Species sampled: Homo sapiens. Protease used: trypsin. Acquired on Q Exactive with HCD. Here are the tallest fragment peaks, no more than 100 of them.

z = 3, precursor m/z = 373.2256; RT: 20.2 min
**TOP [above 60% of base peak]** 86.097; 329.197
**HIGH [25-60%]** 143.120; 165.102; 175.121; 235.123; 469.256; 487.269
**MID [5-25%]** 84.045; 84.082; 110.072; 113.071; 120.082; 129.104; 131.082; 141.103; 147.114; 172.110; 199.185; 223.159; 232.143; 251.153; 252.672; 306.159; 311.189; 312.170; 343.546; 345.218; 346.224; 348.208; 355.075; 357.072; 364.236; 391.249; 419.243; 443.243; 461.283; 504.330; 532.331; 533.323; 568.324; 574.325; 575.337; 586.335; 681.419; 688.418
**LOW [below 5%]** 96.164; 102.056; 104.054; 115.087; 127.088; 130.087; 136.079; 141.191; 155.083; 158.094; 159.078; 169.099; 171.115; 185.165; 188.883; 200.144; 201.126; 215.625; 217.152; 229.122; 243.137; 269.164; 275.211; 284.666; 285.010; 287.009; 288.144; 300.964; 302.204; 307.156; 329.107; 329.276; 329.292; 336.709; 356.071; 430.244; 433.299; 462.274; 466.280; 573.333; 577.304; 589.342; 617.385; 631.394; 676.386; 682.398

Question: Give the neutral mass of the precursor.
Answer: It is 1116.655 Da, since (m/z − 1.00728) × 3 gives that value.

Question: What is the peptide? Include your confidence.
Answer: APHIIVGTPGR
Chance of being right: 99%
Alternatives: none

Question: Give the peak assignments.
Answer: [(86.097, "immonium L/I"), (110.072, "immonium H"), (127.088, "PG-CO internal"), (131.082, "GT-CO internal"), (141.103, "a2"), (155.083, "PG internal"), (158.094, "y1-NH3"), (159.078, "GT internal"), (165.102, "y3^2"), (169.099, "b2"), (175.121, "y1"), (215.625, "y4^2"), (223.159, "HI-CO internal"), (232.143, "y2"), (235.123, "PH internal"), (251.153, "HI internal"), (284.666, "y6-H2O^2"), (288.144, "b3-H2O"), (306.159, "b3"), (312.170, "y3-NH3"), (329.197, "y3"), (348.208, "PHI internal"), (364.236, "HII internal"), (391.249, "a4"), (419.243, "b4"), (430.244, "y4"), (466.280, "y9-H2O^2"), (469.256, "y5-H2O"), (487.269, "y5"), (504.330, "a5"), (532.331, "b5"), (568.324, "y6-H2O"), (586.335, "y6"), (617.385, "PHIIVG internal"), (631.394, "b6"), (681.419, "y7-H2O"), (682.398, "y7-NH3"), (688.418, "b7")]

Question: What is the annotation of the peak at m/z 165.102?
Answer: It is y3^2 at m/z 165.102: the last 3 residues (PGR), charge 2+.

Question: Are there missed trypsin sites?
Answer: No missed sites.

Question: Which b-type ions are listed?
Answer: b2, b3, b4, b5, b6 and b7.